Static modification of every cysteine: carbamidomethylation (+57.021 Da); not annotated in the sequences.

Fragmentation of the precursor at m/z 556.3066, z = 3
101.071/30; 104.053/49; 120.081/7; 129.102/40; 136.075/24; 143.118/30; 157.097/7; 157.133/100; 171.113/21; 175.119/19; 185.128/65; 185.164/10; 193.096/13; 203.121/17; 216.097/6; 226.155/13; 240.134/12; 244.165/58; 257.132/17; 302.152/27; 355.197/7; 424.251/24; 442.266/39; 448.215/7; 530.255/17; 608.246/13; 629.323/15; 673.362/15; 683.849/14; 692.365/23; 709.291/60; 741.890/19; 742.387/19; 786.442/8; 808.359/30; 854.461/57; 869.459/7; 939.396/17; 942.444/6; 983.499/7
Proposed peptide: ALVGSQKEPSEVPTPK (confidence 90%)
Modifications: none; Formula: C73H123N19O25; Calculated mass: 1665.8938 Da; Precursor mass error: +2.5 ppm; Share of listed intensity explained: 55%; Protein's organism: Homo sapiens; Observed mass: 1665.898 Da; Residues the ladder does not order: A1-L2, G4-K7, P9-V12, P13-T14, P15-K16
Fragment ions:
a2	157.133
b2	185.128
y2	244.165
y8	854.461
y1-H2O	129.102
y4	442.266
Q immonium	101.071
y4-H2O	424.251
y13²⁺	692.365
y14²⁺ isotope	742.387
y14²⁺	741.890
y13-NH3²⁺	683.849
y2-H2O	226.155
y9	983.499
internal VG	157.097
internal KEP	355.197
internal SQ	216.097

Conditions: The material is from Homo sapiens. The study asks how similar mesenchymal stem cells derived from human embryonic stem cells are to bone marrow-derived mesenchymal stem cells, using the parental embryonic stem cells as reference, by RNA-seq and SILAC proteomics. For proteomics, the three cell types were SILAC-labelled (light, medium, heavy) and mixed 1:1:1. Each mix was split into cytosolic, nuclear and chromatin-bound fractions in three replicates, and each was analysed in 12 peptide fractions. Conditions of this sample: material: cultured cells; method: SILAC triplex (light, medium, heavy), Q Exactive HCD DDA; mixed cell types: embryonic stem cells, embryonic stem cell-derived MSC, bone marrow-derived MSC; extract: chromatin-bound protein fraction; fraction: 6. Method used for fragmentation: HCD.